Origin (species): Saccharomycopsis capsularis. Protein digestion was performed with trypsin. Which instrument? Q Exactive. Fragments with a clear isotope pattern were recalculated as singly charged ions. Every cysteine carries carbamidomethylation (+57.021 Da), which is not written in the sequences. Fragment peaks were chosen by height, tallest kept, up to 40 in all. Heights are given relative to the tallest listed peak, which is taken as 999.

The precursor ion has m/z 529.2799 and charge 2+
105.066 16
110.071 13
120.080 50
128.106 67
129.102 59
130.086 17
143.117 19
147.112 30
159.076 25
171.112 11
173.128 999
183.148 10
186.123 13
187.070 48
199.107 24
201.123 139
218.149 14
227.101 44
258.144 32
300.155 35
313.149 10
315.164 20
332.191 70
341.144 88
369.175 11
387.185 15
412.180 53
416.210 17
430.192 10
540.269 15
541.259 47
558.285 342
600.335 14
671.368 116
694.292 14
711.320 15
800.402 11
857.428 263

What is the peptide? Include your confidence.
SLGELPENAK [0.99]

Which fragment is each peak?
173.128 a2, 558.285 y5, 857.428 y8, 201.123 b2, 671.368 y6, 341.144 int PEN, 332.191 y3, 129.102 y1-H2O, 412.180 int PENA, 187.070 int GE, 541.259 y5-NH3, 227.101 int PE, 300.155 int LGE, 258.144 b3, 147.112 y1, 159.076 int GE-CO, 199.107 int PE-CO, 315.164 y3-NH3, 143.117 int LG-CO, 130.086 y1-NH3, 387.185 b4, 540.269 y5-H2O, 218.149 y2, 369.175 b4-H2O, 171.112 int LG, 800.402 y7

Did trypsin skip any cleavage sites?
No.